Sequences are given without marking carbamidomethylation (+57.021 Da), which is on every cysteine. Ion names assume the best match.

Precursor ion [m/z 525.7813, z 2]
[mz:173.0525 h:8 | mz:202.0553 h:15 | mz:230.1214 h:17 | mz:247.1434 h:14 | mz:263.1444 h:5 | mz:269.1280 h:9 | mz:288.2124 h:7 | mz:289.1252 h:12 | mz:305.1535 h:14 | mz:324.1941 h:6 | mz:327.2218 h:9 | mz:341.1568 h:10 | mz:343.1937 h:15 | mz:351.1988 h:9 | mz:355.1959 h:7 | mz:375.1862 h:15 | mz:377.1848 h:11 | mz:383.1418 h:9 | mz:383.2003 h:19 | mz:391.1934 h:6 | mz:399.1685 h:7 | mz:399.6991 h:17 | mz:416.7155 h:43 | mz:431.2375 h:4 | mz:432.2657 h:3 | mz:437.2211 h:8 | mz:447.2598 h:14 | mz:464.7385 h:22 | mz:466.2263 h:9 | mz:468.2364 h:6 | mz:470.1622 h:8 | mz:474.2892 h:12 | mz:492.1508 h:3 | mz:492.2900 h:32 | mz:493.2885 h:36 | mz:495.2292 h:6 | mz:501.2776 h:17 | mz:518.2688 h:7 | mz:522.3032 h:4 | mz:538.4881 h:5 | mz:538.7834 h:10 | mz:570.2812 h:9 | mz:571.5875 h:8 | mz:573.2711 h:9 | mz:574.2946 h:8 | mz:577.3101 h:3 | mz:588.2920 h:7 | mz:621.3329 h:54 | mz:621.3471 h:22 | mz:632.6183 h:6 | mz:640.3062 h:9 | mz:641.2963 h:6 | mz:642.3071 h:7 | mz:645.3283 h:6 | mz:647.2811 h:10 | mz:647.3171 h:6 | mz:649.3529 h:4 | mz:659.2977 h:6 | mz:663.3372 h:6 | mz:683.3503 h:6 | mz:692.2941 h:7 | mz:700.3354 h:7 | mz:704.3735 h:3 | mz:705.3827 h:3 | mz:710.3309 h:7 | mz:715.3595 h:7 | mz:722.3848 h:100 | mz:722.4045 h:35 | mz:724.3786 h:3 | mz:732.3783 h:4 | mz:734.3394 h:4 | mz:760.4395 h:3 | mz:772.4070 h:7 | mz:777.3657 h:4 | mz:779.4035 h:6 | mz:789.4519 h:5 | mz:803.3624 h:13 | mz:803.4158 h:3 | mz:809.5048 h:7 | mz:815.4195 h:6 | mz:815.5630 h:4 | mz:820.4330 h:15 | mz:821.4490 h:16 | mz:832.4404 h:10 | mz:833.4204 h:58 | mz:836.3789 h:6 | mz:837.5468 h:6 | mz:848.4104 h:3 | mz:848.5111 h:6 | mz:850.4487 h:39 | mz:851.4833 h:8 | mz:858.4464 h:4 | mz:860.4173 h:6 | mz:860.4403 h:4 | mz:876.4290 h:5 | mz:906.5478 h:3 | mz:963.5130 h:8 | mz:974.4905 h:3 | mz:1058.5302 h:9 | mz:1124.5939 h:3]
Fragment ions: 492.2900 y4 | 621.3329 y5 +E | 722.3848 y6 +T | 850.4487 y7 +Q | 963.5130 y8 +L | 876.4290 b8 | 704.3735 y6-18 | 832.4404 y7-18 | 833.4204 y7-17 | 416.7155 y7-18^2+ | 858.4464 b8-18 | 343.1937 int(LQT)
Putative peptide: SLQTEGLFR
Estimated probability: 99%
PTMs: none
Explained intensity: 33%
Cleavages seen: 6 of 8
Protein's organism: Schizosaccharomyces pombe
Precursor neutral mass: 1049.548 Da
Residues whose order the peaks leave open: G6-F8

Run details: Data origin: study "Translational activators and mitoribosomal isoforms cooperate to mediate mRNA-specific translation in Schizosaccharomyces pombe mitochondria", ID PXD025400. Material from Schizosaccharomyces pombe 927 was analysed. Recorded for this sample: material: mitochondria; extract: anti-cMyc immunoprecipitate. Proteins were digested with trypsin. Data were collected on timsTOF Pro.